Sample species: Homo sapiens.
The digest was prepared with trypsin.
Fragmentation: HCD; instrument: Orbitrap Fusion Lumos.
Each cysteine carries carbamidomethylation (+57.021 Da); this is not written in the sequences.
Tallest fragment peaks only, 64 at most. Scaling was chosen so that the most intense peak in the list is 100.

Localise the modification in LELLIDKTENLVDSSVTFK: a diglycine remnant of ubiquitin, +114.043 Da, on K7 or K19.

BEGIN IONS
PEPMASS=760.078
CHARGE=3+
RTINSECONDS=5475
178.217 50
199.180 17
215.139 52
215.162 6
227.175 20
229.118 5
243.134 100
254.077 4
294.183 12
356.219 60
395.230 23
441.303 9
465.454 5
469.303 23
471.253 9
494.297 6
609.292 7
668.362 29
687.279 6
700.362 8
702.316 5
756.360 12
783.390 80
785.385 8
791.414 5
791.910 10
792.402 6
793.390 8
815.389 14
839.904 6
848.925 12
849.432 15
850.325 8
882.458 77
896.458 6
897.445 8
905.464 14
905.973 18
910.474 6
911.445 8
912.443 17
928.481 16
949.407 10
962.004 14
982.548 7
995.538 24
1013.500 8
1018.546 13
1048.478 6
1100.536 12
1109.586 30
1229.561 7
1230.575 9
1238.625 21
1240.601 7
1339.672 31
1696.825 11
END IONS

A fit to y7 at 783.390, y8 at 882.458 and y12 at 1339.672 is obtained with K7 and not with K19. Modified at K7: LELLIDK[GG]TENLVDSSVTFK.

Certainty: 99%
What each peak is:
199.180,internal-LL-CO
215.139,a2
227.175,internal-LL
229.118,internal-ID
243.134,b2
294.183,y2
356.219,b3
395.230,y3
469.303,b4
471.253,internal-IDK[GG]
494.297,y4
668.362,y6
783.390,y7
791.414,y13++
791.910,y13++ iso1
848.925,y14++
849.432,y14++ iso1
882.458,y8
896.458,y15-H2O++
905.464,y15++
905.973,y15++ iso1
962.004,y16++
995.538,y9
1018.546,y17++
1109.586,y10
1238.625,y11
1339.672,y12
1696.825,y14